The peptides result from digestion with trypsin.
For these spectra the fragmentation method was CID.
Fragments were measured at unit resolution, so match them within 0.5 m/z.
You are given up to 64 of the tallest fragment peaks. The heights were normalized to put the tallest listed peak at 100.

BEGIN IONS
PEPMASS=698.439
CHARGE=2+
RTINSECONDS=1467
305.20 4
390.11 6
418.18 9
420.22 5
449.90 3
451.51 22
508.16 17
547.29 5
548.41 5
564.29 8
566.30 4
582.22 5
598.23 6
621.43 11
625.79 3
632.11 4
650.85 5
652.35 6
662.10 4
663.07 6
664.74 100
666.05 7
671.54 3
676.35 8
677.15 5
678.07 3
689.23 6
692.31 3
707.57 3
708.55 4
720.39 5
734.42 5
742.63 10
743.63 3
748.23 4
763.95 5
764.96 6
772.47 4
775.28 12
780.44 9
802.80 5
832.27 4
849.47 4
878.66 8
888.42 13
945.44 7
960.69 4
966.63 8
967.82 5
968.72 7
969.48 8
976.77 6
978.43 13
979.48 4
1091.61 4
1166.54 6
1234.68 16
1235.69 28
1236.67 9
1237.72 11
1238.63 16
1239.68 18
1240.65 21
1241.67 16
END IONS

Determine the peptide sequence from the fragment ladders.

With a charge of 2+, the precursor at m/z 698.439 amounts to 1394.863 Da as a neutral molecule.

Here is the y series, read from the C-terminus and starting from water plus a proton (19.018):
y1 451.51: +432.49 = K(+304.21)
y2 508.16: +56.65 = G
y3 621.43: +113.27 = L/I
y4 720.39: +98.96 = V
y5 849.47: +129.08 = E
y6 978.43: +128.96 = E
MH+ minus the last y ion: 417.44 = L/I with the terminal +304.21

Beginning at a proton (1.007), read the b ions from the N-terminus:
b1 418.18: +417.17 = L/I with the terminal +304.21
b2 547.29: +129.11 = E
b3 676.35: +129.06 = E
b4 775.28: +98.93 = V
b5 888.42: +113.14 = L/I
b6 945.44: +57.02 = G
From the end of the b ladder to the whole peptide (MH+, less water): 432.42 = K(+304.21)

[iTRAQ8plex]-IEEVLGK[iTRAQ8plex] is the matched peptide, and its calculated mass is 1394.859 Da. Note that the steps do not separate L from I.

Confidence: near certain, 99%
Peak labels: y1 at 451.51; y2 at 508.16; b5 at 888.42; y6 at 978.43; b4 at 775.28; y3 at 621.43; b1 at 418.18; b3 at 676.35; b6 at 945.44; a1 at 390.11; b2 at 547.29; y4 at 720.39; y6 M+1 at 979.48; y5 at 849.47